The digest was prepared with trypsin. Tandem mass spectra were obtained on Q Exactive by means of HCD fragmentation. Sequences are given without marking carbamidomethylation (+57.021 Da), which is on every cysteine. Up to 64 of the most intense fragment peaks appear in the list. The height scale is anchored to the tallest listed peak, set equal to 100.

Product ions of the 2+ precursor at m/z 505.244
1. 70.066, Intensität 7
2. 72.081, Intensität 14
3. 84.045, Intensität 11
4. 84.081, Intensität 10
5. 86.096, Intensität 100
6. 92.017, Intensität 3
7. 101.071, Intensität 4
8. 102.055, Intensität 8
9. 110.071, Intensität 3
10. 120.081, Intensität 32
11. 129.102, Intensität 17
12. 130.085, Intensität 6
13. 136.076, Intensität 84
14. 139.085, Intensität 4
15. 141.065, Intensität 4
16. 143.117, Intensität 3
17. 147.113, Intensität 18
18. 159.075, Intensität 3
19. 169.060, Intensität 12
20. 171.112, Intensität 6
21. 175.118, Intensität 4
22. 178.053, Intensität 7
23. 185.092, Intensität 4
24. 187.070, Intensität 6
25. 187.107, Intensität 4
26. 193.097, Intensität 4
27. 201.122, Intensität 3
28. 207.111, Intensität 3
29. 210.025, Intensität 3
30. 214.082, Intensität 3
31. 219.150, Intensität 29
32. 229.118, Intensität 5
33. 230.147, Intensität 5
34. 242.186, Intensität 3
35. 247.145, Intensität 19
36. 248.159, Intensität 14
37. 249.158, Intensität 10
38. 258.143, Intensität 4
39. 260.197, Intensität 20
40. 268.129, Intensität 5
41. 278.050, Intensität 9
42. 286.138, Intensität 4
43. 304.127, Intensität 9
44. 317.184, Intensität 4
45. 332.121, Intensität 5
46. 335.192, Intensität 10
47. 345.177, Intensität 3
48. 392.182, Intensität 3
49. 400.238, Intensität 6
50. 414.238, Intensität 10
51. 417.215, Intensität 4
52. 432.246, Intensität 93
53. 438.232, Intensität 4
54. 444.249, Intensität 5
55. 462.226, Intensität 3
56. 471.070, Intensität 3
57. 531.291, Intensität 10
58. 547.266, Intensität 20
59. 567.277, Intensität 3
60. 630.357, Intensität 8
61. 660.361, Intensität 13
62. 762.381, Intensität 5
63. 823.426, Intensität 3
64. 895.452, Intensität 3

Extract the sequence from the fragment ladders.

Precursor record: m/z 505.244 | charge 2+ | neutral mass 1008.473 Da.

Reading from the C-terminal end, the y series starts at water plus a proton (19.018):
y1 147.113: +128.095 = K
y2 248.159: +101.046 = T
y3 335.192: +87.033 = S
y4 432.246: +97.054 = P
y5 547.266: +115.020 = D
y6 660.361: +113.095 = L/I
y7 823.426: +163.065 = Y
Intact peptide (MH+) less the final y ion: 186.05 = a gap that may be A + D, or E + G (this step gives no order)

Sequence with mass gaps: [186.05]YLDPSTK. Any L could be I.

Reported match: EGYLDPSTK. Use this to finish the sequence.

186.05 = EG (calculated 186.064)
Its calculated mass is 1008.476 Da, and the precursor gives 1008.473.

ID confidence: very high, 99%
Fragment assignments:
  70.07 Imm-P
  84.05 Imm-E-18
  84.08 Imm-K-17
  86.10 Imm-L/I
  102.06 a1
  129.10 y1-18
  130.09 y1-17
  136.08 Imm-Y
  147.11 y1
  159.08 a2
  169.06 b2-18
  185.09 PS internal
  187.07 b2
  201.12 LD-28 internal
  229.12 LD internal
  230.15 y2-18
  248.16 y2
  268.13 PST-18 internal
  286.14 PST internal
  317.18 y3-18
  332.12 b3-18
  335.19 y3
  392.18 YLD internal
  414.24 y4-18
  432.25 y4
  547.27 y5
  660.36 y6
  823.43 y7
Likely also present: IGSAIEYQK/2 at m/z 504.77, with b2 171.11, b3 258.14, y3 438.23, y4 567.28, y8 895.45